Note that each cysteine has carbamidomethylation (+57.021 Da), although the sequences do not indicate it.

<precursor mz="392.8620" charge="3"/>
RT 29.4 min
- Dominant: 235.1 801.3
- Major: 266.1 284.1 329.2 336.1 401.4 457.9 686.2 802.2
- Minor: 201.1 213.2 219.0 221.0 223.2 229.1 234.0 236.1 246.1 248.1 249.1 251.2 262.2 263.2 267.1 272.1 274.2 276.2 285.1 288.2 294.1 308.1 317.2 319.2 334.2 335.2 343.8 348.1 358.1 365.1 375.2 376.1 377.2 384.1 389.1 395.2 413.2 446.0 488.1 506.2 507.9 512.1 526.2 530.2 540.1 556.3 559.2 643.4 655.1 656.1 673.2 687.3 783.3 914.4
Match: YVIDCLEHK [confident]
Chemical formula: C52H81N13O16S; Theoretical neutral mass: 1175.5645 Da; Precursor mass error: -0.3 ppm; Explained intensity: 47%; Backbone bonds with an ion: 6 of 8; From protein: Arabinose metabolism transcriptional repressor (araR, P96711); Residues whose order the peaks leave open: Y1-V2, H8-K9
Assigned peaks:
284.1 y2
413.2 y3
526.2 y4
686.2 y5
343.8 y5²⁺
801.3 y6
401.4 y6²⁺
914.4 y7
457.9 y7²⁺
246.1 b4²⁺
266.1 y2-H2O
395.2 y3-H2O
358.1 b3-H2O
317.2 b5-H2O²⁺
235.1 a2
687.3 y5 M+1
802.2 y6 M+1

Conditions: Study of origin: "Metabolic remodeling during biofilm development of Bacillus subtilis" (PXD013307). Species sampled: Bacillus subtilis subsp. subtilis NCIB 3610 = ATCC 6051 = DSM 10. Digestion protease: trypsin. Which fragmentation method? HCD. Fragment masses are of low resolution, good to about 0.5 m/z.